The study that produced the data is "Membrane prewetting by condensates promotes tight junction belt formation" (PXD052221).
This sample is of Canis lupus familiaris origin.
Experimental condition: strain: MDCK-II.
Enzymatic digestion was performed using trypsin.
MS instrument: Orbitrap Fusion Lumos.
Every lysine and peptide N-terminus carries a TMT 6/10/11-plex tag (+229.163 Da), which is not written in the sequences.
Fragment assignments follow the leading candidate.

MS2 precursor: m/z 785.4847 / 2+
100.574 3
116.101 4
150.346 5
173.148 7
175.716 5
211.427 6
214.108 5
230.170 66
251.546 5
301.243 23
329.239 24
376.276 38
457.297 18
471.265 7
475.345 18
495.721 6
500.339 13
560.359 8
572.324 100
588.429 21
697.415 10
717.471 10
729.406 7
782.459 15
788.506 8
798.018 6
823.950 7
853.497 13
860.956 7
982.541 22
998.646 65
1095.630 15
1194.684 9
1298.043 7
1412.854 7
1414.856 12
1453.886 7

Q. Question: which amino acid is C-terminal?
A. K, that is, lysine.

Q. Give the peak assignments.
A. y1 +K at 376.276, y2 +V at 475.345, y3 +L at 588.429, y4 +E at 717.471, y5 +A at 788.506, y7 +PL at 998.646, b1 +V at 329.239, b2 +Q at 457.297, b3 +D at 572.324, b5 +PL at 782.459, b6 +A at 853.497, b7 +E at 982.541, b8 +L at 1095.630, b9 +V at 1194.684, a1 at 301.243, intact tag at 230.170

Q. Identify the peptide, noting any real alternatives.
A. VQDPLAELVK 0.99

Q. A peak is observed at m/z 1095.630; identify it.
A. That's b8 at m/z 1095.630, in other words the first 8 residues (VQDPLAEL), charge 1+.

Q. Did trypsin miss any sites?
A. None present.

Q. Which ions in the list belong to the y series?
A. y1, y2, y3, y4, y5 and y7.